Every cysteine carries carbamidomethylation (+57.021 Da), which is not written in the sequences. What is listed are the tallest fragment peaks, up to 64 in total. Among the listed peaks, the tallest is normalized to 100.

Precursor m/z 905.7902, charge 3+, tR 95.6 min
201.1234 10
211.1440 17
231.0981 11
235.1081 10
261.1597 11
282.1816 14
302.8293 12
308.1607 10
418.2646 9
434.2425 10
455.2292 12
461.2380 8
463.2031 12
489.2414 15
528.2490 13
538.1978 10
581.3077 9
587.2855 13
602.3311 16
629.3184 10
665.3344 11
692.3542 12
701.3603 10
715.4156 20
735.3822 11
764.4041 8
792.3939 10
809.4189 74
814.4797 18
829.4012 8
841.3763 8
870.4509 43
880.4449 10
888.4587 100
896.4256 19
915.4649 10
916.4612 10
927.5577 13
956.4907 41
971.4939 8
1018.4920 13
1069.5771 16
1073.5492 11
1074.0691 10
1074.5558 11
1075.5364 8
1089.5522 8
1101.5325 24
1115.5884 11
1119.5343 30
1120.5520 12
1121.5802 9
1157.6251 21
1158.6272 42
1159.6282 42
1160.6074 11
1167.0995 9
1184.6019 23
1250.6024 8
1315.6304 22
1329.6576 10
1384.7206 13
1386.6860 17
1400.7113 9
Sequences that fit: {"GQLEGHLGPETPLAMDLFPYMALSK": "90%"}
Source protein: Alkaline phosphatase (Alpi, F8VPQ6); Protein positions: 77-101
Labelled peaks:
mz,ion
201.12,y4-NH3++
282.18,internal PLA
418.26,y4
463.20,internal PYMA
528.25,internal PLAMD
665.33,b13++
692.35,b14-NH3++
735.38,b7
764.40,a8
792.39,b8
809.42,y7
880.44,b17++
956.49,y8
1018.49,b10
1069.58,y9
1075.54,b20-NH3++
1101.53,b11-H2O
1119.53,b11
1184.60,y10
1315.63,y11
1329.66,b13
1386.69,y12
1400.71,b14

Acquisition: The sample originates from Mus musculus. The study asks whether glycolipid- and galectin-driven (GL-Lect) endocytosis operates in mouse intestinal enterocytes. Galectins in jejunum enterocyte lysates were enriched with lactose beads and identified by MS. His-tagged galectin-3 bound to jejunum (versus PBS alone) was pulled down with Ni-NTA to identify its binding partners. Sample details: strain: C57BL/6; material: jejunum enterocytes. Cleavage enzyme: trypsin. Spectra were acquired by HCD fragmentation.